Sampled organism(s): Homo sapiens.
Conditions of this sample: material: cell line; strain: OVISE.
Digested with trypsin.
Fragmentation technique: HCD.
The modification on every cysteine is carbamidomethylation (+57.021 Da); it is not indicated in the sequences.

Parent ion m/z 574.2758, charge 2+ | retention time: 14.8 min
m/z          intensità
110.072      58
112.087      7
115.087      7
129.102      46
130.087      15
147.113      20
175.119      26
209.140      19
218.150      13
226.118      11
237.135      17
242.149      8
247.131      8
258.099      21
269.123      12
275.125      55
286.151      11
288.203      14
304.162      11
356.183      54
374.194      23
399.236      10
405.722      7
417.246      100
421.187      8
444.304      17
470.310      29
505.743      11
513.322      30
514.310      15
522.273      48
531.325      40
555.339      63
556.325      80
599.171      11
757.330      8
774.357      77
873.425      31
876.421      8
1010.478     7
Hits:
#1 HHVPQQCNK	0.99
Elemental formula: C47H74N18O14S | Precursor mass error: +1.6 ppm | Neutral mass: 1146.537 Da
Matched peaks:
- imm(H), 110.07
- y1-H2O, 129.10
- y1-NH3, 130.09
- y1, 147.11
- a2, 247.13
- b2, 275.13
- b3-H2O, 356.18
- b3, 374.19
- y3, 421.19
- y8^2, 505.74
- y6-NH3, 757.33
- y6, 774.36
- y7, 873.43
- y8, 1010.48